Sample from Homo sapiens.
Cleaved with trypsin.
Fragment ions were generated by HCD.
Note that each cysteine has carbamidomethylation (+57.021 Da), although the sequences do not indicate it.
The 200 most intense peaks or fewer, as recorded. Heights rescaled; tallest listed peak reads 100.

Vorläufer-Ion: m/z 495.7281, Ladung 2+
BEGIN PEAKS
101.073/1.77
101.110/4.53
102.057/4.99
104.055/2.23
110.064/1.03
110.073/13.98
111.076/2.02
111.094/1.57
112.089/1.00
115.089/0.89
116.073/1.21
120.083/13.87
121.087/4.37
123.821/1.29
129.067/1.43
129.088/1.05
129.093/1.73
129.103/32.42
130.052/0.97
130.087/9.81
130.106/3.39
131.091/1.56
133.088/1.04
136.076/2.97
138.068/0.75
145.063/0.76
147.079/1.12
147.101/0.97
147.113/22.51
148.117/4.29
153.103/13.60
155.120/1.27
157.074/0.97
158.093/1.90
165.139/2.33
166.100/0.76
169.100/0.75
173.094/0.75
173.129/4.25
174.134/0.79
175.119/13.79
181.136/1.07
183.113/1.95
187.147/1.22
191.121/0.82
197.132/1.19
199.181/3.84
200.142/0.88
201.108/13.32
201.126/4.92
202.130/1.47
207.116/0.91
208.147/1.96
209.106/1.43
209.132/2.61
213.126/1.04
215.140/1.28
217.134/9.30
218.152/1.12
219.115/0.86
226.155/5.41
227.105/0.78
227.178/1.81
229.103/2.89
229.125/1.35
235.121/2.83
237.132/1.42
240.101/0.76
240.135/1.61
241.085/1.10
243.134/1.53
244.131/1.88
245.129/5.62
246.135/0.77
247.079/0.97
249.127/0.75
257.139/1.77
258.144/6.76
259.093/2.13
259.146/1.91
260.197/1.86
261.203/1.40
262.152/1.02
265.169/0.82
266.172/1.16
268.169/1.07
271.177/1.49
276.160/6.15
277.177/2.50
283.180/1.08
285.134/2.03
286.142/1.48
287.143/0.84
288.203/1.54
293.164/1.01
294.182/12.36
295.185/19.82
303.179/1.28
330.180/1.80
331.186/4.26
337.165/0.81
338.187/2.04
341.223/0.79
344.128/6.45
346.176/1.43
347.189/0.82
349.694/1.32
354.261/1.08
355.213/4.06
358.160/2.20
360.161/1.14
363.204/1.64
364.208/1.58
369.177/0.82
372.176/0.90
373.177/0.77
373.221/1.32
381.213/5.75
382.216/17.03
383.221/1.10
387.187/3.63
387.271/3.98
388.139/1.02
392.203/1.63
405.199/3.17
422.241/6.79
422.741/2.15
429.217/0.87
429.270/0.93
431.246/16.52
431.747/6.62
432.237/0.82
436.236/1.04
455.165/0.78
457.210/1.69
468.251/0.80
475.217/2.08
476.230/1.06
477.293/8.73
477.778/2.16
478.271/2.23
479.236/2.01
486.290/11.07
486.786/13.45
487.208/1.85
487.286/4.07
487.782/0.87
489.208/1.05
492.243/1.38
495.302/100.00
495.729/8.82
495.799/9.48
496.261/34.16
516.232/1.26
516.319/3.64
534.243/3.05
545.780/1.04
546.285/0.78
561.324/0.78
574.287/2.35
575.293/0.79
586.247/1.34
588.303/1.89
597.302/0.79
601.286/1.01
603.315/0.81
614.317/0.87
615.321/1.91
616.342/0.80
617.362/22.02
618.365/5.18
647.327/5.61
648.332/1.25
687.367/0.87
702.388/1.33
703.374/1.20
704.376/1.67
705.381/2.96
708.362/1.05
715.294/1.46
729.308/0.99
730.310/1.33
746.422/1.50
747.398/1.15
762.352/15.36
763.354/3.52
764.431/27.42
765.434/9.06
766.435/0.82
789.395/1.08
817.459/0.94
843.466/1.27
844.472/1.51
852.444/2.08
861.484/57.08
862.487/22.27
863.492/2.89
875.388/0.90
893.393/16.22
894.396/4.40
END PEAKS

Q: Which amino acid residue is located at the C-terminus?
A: The residue is lysine (K).

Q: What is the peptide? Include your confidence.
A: PMDLEEEK, very strong, 99%

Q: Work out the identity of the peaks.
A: y1 = 147.113, y2 = 276.160, y3 = 405.199, y4 = 534.243, y5 = 647.327, y6 = 762.352, y7 = 893.393, b2 = 229.103, b3 = 344.128, b4 = 457.210, b5 = 586.247, b6 = 715.294, y1-18 = 129.103, y1-17 = 130.087, y2-18 = 258.144, y3-18 = 387.187, y4-18 = 516.232, y7-18 = 875.388, a2 = 201.108, a4 = 429.217, precursor-17^2+ = 487.208, precursor^2+ = 495.729, int(DLE) = 358.160, int(MDL) = 360.161, int(LEE) = 372.176, int(EEE) = 388.139, immonium M = 104.055, y1-18 13C = 130.106, y1-17 13C = 131.091, y1 13C = 148.117, y2-18 13C = 259.146, y5 13C = 648.332, y6 13C = 763.354, y7 13C = 894.396

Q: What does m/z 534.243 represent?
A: The peak at m/z 534.243 is assigned to y4, which represents the last 4 residues (EEEK), charge 1+.

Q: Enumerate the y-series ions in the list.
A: y1, y2, y3, y4, y5, y6 and y7.

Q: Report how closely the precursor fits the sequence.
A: We calculate m/z 495.7261, so the error is +4.1 ppm.

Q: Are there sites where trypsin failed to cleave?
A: Count: 0.